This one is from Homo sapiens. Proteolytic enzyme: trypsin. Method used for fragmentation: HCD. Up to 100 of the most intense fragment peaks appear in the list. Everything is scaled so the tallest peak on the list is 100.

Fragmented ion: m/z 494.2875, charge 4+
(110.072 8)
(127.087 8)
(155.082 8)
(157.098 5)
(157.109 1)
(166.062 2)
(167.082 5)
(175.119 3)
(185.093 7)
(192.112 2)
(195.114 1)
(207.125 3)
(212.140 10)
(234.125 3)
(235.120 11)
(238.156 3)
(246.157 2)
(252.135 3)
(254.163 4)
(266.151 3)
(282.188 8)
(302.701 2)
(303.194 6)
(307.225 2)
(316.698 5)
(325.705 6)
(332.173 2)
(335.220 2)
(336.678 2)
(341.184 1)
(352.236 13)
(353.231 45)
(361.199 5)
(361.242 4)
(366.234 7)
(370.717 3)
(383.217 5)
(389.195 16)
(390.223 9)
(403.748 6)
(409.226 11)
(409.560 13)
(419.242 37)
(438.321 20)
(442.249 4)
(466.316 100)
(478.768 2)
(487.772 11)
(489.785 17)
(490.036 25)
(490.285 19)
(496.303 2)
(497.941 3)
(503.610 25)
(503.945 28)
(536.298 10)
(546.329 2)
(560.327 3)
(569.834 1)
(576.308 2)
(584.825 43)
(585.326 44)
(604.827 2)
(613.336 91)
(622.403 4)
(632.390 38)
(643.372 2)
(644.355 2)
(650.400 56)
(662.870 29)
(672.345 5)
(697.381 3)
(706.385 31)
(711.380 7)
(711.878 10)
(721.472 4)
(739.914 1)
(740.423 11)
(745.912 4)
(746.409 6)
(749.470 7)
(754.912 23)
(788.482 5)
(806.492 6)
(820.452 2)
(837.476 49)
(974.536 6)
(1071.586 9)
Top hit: RPVLPSVGPPHPPFLHAR [confident]
Error: +4.9 ppm; Backbone bonds with an ion: 16 of 17; Protein: Coiled-coil domain-containing protein 120 (CCDC120, Q96HB5); Protein's organism: Homo sapiens; Precursor neutral mass: 1973.121 Da
Assignments:
466.316,b4
613.336,y11++
650.400,b6
837.476,y7
353.231,b3
585.326,y10++ 13C
584.825,y10++
632.390,b6-H2O
419.242,y7++
706.385,y13++
662.870,y12++
503.945,y14+++ 13C
490.036,precursor-NH3++++
503.610,y14+++
754.912,y14++
438.321,a4
490.285,precursor-NH3++++ 13C
489.785,precursor-H2O++++
389.195,int GPPH
409.560,y11+++ 13C
235.120,int PH
487.772,y8++
409.226,y11+++
740.423,y6
536.298,y9++
1071.586,y9
390.223,y10+++
127.087,int GP-CO
282.188,b5++
110.072,imm(H)
155.082,int GP
749.470,b7
366.234,b7-H2O++
185.093,int PS
746.409,y14-H2O++ 13C
325.705,b6++
974.536,y8
403.748,b8++
806.492,b8
383.217,y3
316.698,b6-H2O++
167.082,int PS-H2O
157.098,int VG
788.482,b8-H2O
721.472,a7
745.912,y14-H2O++
622.403,a6
442.249,y12+++
254.163,b2
370.717,y6++
175.119,y1
252.135,int GPP
697.381,y13-H2O++
560.327,b11-H2O++
207.125,int PH-CO
246.157,y2
335.220,b3-H2O
332.173,int PPH
643.372,y5
496.303,y4
192.112,y3++
820.452,y7-NH3
604.827,y11-NH3++
576.308,y10-NH3++
157.109,y1-H2O
195.114,int PP
341.184,int PSVG
739.914,b14++